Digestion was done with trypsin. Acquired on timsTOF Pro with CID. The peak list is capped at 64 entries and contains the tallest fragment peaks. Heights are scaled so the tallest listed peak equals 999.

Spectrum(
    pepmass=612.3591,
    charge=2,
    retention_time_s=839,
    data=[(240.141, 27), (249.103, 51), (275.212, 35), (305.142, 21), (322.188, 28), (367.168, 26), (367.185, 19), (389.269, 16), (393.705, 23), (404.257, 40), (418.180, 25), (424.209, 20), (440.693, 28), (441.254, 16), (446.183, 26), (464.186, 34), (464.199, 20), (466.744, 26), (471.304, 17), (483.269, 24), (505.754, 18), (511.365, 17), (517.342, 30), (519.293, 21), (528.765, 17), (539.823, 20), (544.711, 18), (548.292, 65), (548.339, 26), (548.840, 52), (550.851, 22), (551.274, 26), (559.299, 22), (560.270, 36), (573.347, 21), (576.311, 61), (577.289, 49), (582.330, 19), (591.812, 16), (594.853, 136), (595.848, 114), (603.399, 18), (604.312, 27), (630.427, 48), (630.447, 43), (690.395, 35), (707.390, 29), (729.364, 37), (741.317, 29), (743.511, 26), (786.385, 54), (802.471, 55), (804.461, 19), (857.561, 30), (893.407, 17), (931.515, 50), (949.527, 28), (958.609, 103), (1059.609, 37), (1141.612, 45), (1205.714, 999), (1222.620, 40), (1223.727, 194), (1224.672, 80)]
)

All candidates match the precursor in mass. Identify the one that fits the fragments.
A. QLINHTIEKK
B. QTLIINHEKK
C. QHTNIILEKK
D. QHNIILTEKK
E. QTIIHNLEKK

C, i.e. QHTNIILEKK. Matched b and y ions: 6 for A, 4 for B, 10 for C, 5 for D and 6 for E.

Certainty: secure
Peak labels: 275.212 y2, 404.257 y3, 517.342 y4, 630.427 y5, 743.511 y6, 857.561 y7, 958.609 y8, 548.339 y9^2, 707.390 b6, 949.527 b8, 539.823 y9-NH3^2, 249.103 b2-NH3, 464.199 b4-NH3, 577.289 b5-NH3, 802.471 b7-H2O, 931.515 b8-H2O, 1059.609 b9-H2O, 1223.727 precursor